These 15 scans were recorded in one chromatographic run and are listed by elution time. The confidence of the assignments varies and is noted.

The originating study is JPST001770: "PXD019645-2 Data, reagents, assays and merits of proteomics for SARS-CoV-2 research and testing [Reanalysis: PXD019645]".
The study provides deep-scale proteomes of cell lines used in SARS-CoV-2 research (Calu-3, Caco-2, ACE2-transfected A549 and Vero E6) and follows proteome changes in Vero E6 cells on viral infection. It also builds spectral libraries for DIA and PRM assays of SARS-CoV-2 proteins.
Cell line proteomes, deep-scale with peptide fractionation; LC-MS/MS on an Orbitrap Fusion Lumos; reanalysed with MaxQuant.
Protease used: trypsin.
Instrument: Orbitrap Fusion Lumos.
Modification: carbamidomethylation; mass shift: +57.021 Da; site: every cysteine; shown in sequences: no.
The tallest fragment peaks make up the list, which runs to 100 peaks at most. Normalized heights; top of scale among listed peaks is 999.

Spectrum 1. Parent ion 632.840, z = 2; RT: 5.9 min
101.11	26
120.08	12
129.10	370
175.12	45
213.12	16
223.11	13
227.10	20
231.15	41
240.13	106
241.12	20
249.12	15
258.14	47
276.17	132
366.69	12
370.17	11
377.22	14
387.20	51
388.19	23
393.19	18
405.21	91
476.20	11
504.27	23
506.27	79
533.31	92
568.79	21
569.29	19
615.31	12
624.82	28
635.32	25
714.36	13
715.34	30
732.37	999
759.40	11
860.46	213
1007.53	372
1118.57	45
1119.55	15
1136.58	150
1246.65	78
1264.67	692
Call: KEFKPEISMR
Estimated probability: 99%
Other candidates: none
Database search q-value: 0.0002
Observed mass: 1263.665 Da
Stretches of unproven order: S8-M9
What each peak is: 101.11 a1; 120.08 imm F; 175.12 y1; 227.10 PE internal; 240.13 b2-H2O; 241.12 b2-NH3; 258.14 b2; 276.17 FK internal; 366.69 y6^2; 377.22 a3; 387.20 b3-H2O; 388.19 b3-NH3; 393.19 y3; 405.21 b3; 504.27 y8^2; 506.27 y4; 533.31 b4; 568.79 y9^2; 635.32 y5; 714.36 y6-H2O; 715.34 y6-NH3; 732.37 y6; 759.40 b6; 860.46 y7; 1007.53 y8; 1118.57 y9-H2O; 1119.55 y9-NH3; 1136.58 y9; 1264.67 precursor

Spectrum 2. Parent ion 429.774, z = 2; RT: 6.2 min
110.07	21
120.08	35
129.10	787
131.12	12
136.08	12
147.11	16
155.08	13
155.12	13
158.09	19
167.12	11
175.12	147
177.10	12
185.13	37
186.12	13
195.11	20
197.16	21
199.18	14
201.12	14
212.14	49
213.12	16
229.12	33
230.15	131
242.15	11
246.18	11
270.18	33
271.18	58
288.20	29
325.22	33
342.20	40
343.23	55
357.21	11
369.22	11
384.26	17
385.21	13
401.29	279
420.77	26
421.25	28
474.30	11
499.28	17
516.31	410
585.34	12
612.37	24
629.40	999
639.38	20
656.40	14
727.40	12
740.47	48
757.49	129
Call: TKIDIIR
Estimated probability: 98%
Other candidates: none
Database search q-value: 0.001
Observed mass: 857.533 Da
Stretches of unproven order: none
What each peak is: 158.09 y1-NH3; 175.12 y1; 201.12 ID-CO internal; 212.14 b2-H2O; 213.12 b2-NH3; 229.12 ID internal; 230.15 b2; 271.18 y2-NH3; 288.20 y2; 325.22 b3-H2O; 342.20 IDI internal; 343.23 b3; 357.21 KID internal; 384.26 y3-NH3; 401.29 y3; 420.77 precursor-H2O^2; 499.28 y4-NH3; 516.31 y4; 612.37 y5-NH3; 629.40 y5; 740.47 y6-NH3; 757.49 y6

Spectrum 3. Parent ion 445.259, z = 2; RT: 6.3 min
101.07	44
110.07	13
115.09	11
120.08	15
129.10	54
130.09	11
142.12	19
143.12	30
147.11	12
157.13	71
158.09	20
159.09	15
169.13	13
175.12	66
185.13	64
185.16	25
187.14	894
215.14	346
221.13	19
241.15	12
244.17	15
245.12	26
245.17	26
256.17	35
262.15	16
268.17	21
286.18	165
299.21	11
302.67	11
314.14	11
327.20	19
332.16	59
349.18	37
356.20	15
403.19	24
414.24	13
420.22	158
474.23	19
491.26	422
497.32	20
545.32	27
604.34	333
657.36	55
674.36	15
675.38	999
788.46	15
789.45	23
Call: TLALAASSR
Estimated probability: 99%
Other candidates: none
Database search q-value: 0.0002
Observed mass: 888.503 Da
Stretches of unproven order: none
What each peak is: 157.13 LA-CO internal; 158.09 y1-NH3; 175.12 y1; 185.13 LA internal; 187.14 a2; 215.14 b2; 245.12 y2-NH3; 256.17 ALA internal; 262.15 y2; 268.17 b3-H2O; 286.18 b3; 302.67 y6^2; 327.20 ALAA internal; 332.16 y3-NH3; 349.18 y3; 403.19 y4-NH3; 420.22 y4; 474.23 y5-NH3; 491.26 y5; 604.34 y6; 675.38 y7; 788.46 y8

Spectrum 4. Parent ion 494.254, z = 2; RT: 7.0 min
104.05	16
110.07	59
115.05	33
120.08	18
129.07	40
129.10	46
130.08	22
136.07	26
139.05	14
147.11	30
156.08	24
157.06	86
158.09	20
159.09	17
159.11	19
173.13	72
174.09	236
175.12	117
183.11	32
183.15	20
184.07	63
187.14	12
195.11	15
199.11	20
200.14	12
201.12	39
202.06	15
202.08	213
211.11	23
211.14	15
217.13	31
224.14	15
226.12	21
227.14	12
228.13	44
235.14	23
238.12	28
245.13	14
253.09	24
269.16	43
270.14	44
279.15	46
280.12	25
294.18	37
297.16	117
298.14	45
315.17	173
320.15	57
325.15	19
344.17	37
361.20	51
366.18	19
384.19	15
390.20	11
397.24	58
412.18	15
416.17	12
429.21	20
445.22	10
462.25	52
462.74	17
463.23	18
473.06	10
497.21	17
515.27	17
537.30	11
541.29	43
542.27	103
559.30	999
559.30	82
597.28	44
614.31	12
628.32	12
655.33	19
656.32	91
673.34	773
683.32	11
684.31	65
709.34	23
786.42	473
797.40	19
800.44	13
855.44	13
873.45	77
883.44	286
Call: NSLNPTWR
Estimated probability: 99%
Other candidates: none
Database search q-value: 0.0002
Observed mass: 986.493 Da
Stretches of unproven order: none
What each peak is: 158.09 y1-NH3; 159.09 imm W; 173.13 SL-CO internal; 174.09 a2; 175.12 y1; 183.11 SL-H2O internal; 184.07 b2-H2O; 199.11 PT internal; 200.14 LN-CO internal; 201.12 SL internal; 202.08 b2; 228.13 LN internal; 297.16 b3-H2O; 298.14 b3-NH3; 315.17 b3; 344.17 y2-NH3; 361.20 y2; 412.18 b4-NH3; 429.21 b4; 445.22 y3-NH3; 462.25 y3; 541.29 y4-H2O; 542.27 y4-NH3; 559.30 y4; 655.33 y5-H2O; 656.32 y5-NH3; 673.34 y5; 786.42 y6; 855.44 y7-H2O; 873.45 y7

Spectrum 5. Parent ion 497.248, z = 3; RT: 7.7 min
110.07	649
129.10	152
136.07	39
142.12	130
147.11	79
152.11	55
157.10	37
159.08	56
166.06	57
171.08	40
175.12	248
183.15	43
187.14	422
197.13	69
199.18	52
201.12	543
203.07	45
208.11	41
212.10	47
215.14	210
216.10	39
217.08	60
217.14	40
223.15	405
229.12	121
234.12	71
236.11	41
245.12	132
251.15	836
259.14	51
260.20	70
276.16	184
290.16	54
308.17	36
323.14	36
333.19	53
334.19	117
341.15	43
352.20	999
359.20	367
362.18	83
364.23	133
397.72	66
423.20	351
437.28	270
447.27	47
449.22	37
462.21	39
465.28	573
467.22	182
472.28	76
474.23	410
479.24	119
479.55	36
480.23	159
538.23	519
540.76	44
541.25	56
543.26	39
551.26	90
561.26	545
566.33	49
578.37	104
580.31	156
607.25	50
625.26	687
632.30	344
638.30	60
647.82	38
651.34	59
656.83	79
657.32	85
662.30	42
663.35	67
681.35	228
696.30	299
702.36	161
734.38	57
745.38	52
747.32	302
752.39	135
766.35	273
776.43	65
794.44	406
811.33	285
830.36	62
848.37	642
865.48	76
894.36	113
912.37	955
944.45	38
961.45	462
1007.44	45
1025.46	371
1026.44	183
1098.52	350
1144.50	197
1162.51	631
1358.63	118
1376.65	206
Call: ITLHITDASDM[+15.9949]TR
Estimated probability: 99%
Other candidates: none
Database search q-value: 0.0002
Observed mass: 1488.722 Da
Stretches of unproven order: none
What each peak is: 110.07 imm H; 159.08 AS internal; 175.12 y1; 187.14 a2; 197.13 b2-H2O; 203.07 SD internal; 212.10 y3^2; 215.14 b2; 217.08 TD internal; 223.15 LH-CO internal; 251.15 LH internal; 259.14 y2-NH3; 276.16 y2; 334.19 TLH-H2O internal; 352.20 TLH internal; 359.20 y3-CH4SO; 364.23 LHI internal; 397.72 b7^2; 423.20 y3; 437.28 a4; 447.27 b4-H2O; 465.28 b4; 467.22 HITD internal; 474.23 y4-CH4SO; 538.23 y4; 561.26 y5-CH4SO; 578.37 b5; 607.25 y5-H2O; 625.26 y5; 632.30 y6-CH4SO; 638.30 y11^2; 696.30 y6; 776.43 b7-H2O; 794.44 b7; 811.33 y7; 848.37 y8-CH4SO; 865.48 b8; 894.36 y8-H2O; 912.37 y8; 961.45 y9-CH4SO; 1007.44 y9-H2O; 1025.46 y9; 1098.52 y10-CH4SO; 1144.50 y10-H2O; 1162.51 y10; 1358.63 y12-H2O; 1376.65 y12

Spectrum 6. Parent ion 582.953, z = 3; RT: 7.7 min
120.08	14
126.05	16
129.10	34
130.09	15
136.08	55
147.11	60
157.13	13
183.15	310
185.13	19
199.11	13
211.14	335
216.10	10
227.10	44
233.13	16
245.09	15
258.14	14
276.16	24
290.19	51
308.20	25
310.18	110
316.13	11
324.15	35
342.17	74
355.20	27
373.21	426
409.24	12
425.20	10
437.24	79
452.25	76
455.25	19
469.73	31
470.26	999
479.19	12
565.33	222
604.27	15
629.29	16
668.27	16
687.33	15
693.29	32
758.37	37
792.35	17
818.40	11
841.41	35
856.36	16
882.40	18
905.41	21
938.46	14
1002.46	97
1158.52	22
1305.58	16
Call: LSQIFSDENNHLSSR
Estimated probability: 60%
Other candidates: CWVTRHAVESLMEK isolated at M+1, 5%
The fragments do not clearly separate these candidates.
Observed mass: 1745.837 Da
What each peak is, taking the likeliest candidate: 120.08 imm F; 469.73 y8-H2O^2; 938.46 y8-H2O; 1158.52 y10; 1305.58 y11

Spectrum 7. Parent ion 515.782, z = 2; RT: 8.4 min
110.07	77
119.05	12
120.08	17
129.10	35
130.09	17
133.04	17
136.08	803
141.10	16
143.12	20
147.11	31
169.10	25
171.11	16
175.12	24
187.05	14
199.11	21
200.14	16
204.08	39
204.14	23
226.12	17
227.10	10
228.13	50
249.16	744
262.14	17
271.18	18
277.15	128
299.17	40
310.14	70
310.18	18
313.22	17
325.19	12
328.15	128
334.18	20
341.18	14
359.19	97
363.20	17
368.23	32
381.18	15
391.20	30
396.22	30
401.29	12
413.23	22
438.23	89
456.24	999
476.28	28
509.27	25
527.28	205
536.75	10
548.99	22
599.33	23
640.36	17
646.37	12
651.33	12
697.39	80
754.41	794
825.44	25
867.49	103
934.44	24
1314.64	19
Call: YLGGIAPPDK
Estimated probability: 99%
Other candidates: none
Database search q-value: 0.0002
Observed mass: 1029.549 Da
Stretches of unproven order: none
What each peak is: 129.10 y1-H2O; 130.09 y1-NH3; 136.08 imm Y; 141.10 AP-CO internal; 143.12 LG-CO internal; 147.11 y1; 169.10 AP internal; 171.11 LG internal; 228.13 LGG internal; 249.16 a2; 262.14 y2; 277.15 b2; 299.17 GGIA internal; 310.14 PPD internal; 334.18 b3; 341.18 y3-H2O; 359.19 y3; 363.20 a4; 391.20 b4; 438.23 y4-H2O; 456.24 y4; 509.27 y5-H2O; 527.28 y5; 640.36 y6; 697.39 y7; 754.41 y8; 867.49 y9

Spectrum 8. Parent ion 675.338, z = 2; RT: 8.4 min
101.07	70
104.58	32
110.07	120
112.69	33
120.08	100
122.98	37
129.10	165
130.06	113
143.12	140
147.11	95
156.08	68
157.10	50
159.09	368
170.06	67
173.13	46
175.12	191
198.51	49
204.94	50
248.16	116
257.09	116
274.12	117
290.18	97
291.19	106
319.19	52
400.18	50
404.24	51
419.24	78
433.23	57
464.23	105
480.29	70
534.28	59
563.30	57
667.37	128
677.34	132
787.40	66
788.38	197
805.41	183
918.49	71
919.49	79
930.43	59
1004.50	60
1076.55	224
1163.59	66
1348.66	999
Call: WSSAIQNVTDTK
Estimated probability: 99%
Other candidates: none
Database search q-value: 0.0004
Observed mass: 1348.661 Da
Stretches of unproven order: S3-A4, T9-D10
What each peak is: 101.07 imm Q; 129.10 y1-H2O; 147.11 y1; 159.09 imm W; 248.16 y2; 274.12 b2; 464.23 y4; 563.30 y5; 677.34 y6; 787.40 y7-H2O; 788.38 y7-NH3; 805.41 y7; 918.49 y8; 919.49 y8 M+1; 1076.55 y10; 1163.59 y11

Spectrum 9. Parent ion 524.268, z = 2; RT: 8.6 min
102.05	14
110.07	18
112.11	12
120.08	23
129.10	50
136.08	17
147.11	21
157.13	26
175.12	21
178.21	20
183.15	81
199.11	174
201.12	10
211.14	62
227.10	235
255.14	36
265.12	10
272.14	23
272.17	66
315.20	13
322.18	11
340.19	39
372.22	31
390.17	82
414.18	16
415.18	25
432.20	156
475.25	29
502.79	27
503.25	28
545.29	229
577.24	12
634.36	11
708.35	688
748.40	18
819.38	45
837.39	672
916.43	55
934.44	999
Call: LPEYICPR
Estimated probability: 99%
Other candidates: none
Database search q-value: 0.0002
Observed mass: 1046.521 Da
Stretches of unproven order: none
What each peak is: 102.05 imm E; 136.08 imm Y; 175.12 y1; 183.15 a2; 199.11 PE-CO internal; 211.14 b2; 227.10 PE internal; 255.14 y2-NH3; 272.17 y2; 340.19 b3; 390.17 PEY internal; 415.18 y3-NH3; 432.20 y3; 475.25 a4; 503.25 b4; 545.29 y4; 708.35 y5; 819.38 y6-H2O; 837.39 y6; 916.43 y7-H2O; 934.44 y7

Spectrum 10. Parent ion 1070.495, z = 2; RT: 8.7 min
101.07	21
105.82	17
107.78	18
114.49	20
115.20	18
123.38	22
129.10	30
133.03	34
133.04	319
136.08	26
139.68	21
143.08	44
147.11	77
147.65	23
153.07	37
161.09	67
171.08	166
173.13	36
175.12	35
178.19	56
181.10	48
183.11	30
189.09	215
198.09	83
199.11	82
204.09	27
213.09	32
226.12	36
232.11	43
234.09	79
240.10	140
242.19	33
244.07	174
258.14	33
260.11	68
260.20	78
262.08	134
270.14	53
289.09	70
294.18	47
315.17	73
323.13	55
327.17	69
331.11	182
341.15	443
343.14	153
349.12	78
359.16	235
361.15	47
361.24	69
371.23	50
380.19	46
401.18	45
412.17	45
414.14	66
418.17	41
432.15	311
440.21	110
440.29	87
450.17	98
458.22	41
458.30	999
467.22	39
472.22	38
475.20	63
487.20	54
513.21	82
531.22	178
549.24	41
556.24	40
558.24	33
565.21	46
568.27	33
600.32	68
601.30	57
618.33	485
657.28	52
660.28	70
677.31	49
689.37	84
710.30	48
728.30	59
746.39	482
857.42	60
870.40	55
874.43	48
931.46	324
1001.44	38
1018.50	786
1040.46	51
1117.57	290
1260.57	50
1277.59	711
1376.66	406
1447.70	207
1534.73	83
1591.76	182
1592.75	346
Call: STCTVGSAVCVSGQGACPTIK
Estimated probability: 99%
Other candidates: none
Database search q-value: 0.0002
Observed mass: 2138.975 Da
Stretches of unproven order: S1-T2
What each peak is: 101.07 imm Q; 129.10 y1-H2O; 133.04 imm C(cam); 147.11 y1; 161.09 a2; 171.08 b2-H2O; 181.10 PT-H2O internal; 189.09 b2; 199.11 PT internal; 232.11 VC-CO internal; 234.09 TC-CO internal; 242.19 y2-H2O; 244.07 TC-H2O internal; 260.11 VC internal; 260.20 y2; 262.08 TC internal; 289.09 GAC internal; 315.17 VGSA internal; 331.11 b3-H2O; 343.14 CTV-H2O internal; 349.12 b3; 361.15 CTV internal; 361.24 y3; 418.17 CTVG internal; 432.15 b4-H2O; 440.29 y4-H2O; 450.17 b4; 458.30 y4; 472.22 CPTI internal; 531.22 b5-H2O; 549.24 b5; 600.32 y5-H2O; 601.30 y5-NH3; 618.33 y5; 689.37 y6; 746.39 y7; 857.42 y8-NH3; 874.43 y8; 931.46 y9; 1018.50 y10; 1117.57 y11; 1260.57 y12-NH3; 1277.59 y12; 1376.66 y13; 1447.70 y14; 1534.73 y15; 1591.76 y16; 1592.75 y16 M+1

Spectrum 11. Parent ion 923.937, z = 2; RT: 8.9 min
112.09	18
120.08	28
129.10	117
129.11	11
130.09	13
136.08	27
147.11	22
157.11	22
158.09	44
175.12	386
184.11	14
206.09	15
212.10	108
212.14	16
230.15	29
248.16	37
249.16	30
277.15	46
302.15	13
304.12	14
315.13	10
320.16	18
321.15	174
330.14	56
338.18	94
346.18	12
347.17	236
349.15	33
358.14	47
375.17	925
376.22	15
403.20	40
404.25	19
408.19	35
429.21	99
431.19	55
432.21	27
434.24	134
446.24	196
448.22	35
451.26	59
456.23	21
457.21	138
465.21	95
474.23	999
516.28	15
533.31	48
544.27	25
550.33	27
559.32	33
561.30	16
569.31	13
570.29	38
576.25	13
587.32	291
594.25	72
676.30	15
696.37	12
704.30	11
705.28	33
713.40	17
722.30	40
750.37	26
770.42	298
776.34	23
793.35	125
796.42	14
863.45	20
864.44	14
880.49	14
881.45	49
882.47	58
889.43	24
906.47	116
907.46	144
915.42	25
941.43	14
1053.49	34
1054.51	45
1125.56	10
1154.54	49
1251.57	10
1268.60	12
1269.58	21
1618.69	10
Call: KTSDFNTFLAQEGCTK
Estimated probability: 90%
Other candidates: none
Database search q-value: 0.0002
Observed mass: 1845.859 Da
Stretches of unproven order: K1-T2, S3-D4
What each peak is: 120.08 imm F; 129.10 y1-H2O; 130.09 y1-NH3; 147.11 y1; 212.14 b2-H2O; 230.15 b2; 248.16 y2; 408.19 y3; 432.21 b4; 465.21 y4; 576.25 y5-H2O; 594.25 y5; 676.30 b6-NH3; 704.30 y6-H2O; 705.28 y6-NH3; 722.30 y6; 793.35 y7; 915.42 precursor-NH3^2; 941.43 b8; 1053.49 y9; 1054.51 b9; 1125.56 b10; 1154.54 y10; 1251.57 y11-NH3; 1268.60 y11

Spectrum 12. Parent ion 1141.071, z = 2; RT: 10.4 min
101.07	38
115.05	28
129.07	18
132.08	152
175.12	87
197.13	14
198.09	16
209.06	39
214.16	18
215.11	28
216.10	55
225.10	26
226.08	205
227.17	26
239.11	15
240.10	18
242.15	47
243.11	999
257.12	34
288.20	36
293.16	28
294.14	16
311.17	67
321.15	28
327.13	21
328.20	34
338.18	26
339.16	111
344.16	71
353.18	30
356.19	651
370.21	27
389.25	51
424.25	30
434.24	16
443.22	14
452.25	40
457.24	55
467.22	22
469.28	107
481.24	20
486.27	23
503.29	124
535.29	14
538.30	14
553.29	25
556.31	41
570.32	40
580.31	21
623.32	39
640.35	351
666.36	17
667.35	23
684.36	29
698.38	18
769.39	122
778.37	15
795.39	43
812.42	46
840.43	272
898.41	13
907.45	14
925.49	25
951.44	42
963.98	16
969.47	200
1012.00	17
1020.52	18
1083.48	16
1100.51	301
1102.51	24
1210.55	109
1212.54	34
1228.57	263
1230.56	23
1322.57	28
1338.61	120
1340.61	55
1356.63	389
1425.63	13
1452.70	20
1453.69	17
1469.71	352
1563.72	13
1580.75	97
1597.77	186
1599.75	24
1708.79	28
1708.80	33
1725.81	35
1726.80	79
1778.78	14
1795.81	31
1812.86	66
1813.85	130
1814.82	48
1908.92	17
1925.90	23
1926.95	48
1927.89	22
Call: NQILSQQLQQMEAEHNTLR
Estimated probability: 99%
Other candidates: none
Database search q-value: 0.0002
Observed mass: 2280.127 Da
Stretches of unproven order: N1-Q2
What each peak is: 101.07 imm Q; 175.12 y1; 198.09 SQ-H2O internal; 214.16 QI-CO internal; 215.11 a2; 216.10 SQ internal; 225.10 b2-H2O; 226.08 b2-NH3; 227.17 IL internal; 242.15 QI internal; 243.11 b2; 257.12 QQ internal; 288.20 y2; 328.20 a3; 338.18 b3-H2O; 339.16 b3-NH3; 344.16 SQQ internal; 356.19 b3; 370.21 QQL internal; 389.25 y3; 452.25 b4-NH3; 457.24 LSQQ internal; 469.28 b4; 486.27 y4-NH3; 503.29 y4; 538.30 b5-H2O; 556.31 b5; 623.32 y5-NH3; 640.35 y5; 666.36 b6-H2O; 667.35 b6-NH3; 684.36 b6; 769.39 y6; 812.42 b7; 840.43 y7; 969.47 y8; 1083.48 y9-NH3; 1100.51 y9; 1210.55 y10-H2O; 1228.57 y10; 1338.61 y11-H2O; 1356.63 y11; 1469.71 y12; 1580.75 y13-NH3; 1597.77 y13; 1708.80 y14-NH3; 1812.86 y15; 1813.85 y15 M+1; 1908.92 y16-NH3

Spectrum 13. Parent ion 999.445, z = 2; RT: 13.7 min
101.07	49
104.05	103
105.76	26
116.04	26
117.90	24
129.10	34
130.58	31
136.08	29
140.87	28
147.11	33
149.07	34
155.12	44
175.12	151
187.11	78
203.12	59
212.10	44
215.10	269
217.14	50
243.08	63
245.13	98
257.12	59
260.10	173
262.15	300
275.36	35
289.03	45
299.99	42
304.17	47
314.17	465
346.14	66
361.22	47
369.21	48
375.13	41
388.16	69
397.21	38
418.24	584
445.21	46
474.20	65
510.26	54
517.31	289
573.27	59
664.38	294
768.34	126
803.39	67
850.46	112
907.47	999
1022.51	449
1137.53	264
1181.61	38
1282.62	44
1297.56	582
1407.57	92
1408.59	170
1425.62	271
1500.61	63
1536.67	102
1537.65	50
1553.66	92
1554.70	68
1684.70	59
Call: VDVMQQCDDGWFVGVSR
Estimated probability: 99%
Other candidates: none
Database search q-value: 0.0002
Observed mass: 1996.875 Da
Stretches of unproven order: V1-D2
What each peak is: 101.07 imm Q; 104.05 imm M; 175.12 y1; 187.11 a2; 215.10 b2; 245.13 y2-NH3; 257.12 QQ internal; 260.10 MQ internal; 262.15 y2; 314.17 b3; 346.14 DVM internal; 361.22 y3; 388.16 MQQ internal; 418.24 y4; 445.21 b4; 474.20 DVMQ internal; 517.31 y5; 573.27 b5; 664.38 y6; 768.34 y13-H2O^2; 850.46 y7; 907.47 y8; 1022.51 y9; 1137.53 y10; 1297.56 y11; 1408.59 y12-NH3; 1425.62 y12; 1553.66 y13; 1684.70 y14

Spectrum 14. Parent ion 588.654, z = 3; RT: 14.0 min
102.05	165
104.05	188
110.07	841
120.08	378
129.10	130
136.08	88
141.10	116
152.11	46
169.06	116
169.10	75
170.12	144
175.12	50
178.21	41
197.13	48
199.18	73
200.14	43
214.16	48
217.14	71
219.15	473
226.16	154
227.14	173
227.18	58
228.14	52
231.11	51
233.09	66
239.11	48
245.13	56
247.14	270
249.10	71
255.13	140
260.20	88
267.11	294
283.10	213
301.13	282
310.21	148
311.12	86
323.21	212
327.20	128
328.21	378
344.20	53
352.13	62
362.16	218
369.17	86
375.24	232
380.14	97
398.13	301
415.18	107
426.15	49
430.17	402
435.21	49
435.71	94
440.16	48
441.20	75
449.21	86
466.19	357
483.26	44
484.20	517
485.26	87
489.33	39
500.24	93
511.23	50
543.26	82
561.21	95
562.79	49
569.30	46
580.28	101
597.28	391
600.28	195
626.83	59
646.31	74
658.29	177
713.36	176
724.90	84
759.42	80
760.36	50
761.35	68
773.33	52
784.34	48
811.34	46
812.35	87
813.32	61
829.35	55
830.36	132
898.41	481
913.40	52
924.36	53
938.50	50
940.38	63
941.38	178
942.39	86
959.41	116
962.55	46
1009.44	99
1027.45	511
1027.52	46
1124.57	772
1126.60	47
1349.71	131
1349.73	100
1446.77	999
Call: VFAPPKPSNILDYFR
Estimated probability: 99%
Other candidates: none
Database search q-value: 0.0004
Observed mass: 1762.940 Da
Stretches of unproven order: V1-F2, S8-N9, D12-F14
What each peak is: 120.08 imm F; 136.08 imm Y; 175.12 y1; 219.15 a2; 247.14 b2; 323.21 PPK internal; 562.79 y9^2; 600.28 y4; 626.83 y10^2; 713.36 y5; 759.42 y13^2; 938.50 b9; 1027.52 y8; 1124.57 y9; 1349.73 y11; 1446.77 y12

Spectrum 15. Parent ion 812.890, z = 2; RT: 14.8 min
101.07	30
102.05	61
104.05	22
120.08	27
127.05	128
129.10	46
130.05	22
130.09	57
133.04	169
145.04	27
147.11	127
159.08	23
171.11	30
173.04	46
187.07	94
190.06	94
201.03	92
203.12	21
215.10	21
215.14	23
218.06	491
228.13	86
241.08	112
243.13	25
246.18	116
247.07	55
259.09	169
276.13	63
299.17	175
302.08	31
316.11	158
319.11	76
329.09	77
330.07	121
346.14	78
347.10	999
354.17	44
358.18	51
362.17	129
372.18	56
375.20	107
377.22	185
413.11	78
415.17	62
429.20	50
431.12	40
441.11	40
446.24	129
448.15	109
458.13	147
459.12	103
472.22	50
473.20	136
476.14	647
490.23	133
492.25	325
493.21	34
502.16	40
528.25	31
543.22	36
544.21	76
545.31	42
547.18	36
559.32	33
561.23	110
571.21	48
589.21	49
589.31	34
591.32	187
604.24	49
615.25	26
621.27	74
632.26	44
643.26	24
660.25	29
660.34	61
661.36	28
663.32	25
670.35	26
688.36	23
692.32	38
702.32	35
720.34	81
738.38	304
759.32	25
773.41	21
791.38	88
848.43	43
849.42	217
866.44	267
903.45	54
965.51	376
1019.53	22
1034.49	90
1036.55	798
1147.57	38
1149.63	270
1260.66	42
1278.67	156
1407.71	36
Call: CGEEIAVQFVDMVK
Estimated probability: 99%
Other candidates: none
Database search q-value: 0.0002
Observed mass: 1623.765 Da
Stretches of unproven order: C1-G2
What each peak is: 101.07 imm Q; 102.05 imm E; 104.05 imm M; 120.08 imm F; 129.10 y1-H2O; 130.09 y1-NH3; 133.04 a1; 147.11 y1; 159.08 GE-CO internal; 171.11 AV internal; 187.07 GE internal; 190.06 a2; 215.10 VD internal; 215.14 EI-CO internal; 218.06 b2; 228.13 VQ internal; 241.08 EE-H2O internal; 243.13 EI internal; 246.18 y2; 247.07 DM internal; 259.09 EE internal; 276.13 QF internal; 299.17 AVQ internal; 316.11 GEE internal; 319.11 a3; 329.09 b3-H2O; 346.14 VDM internal; 347.10 b3; 354.17 EEI-H2O internal; 362.17 FVD internal; 372.18 EEI internal; 375.20 VQF internal; 377.22 y3; 429.20 GEEI internal; 446.24 AVQF internal; 448.15 a4; 458.13 b4-H2O; 476.14 b4; 490.23 QFVD internal; 492.25 y4; 493.21 FVDM internal; 591.32 y5; 738.38 y6; 848.43 y7-H2O; 849.42 y7-NH3; 866.44 y7; 965.51 y8; 1019.53 y9-NH3; 1036.55 y9; 1149.63 y10; 1260.66 y11-H2O; 1278.67 y11; 1407.71 y12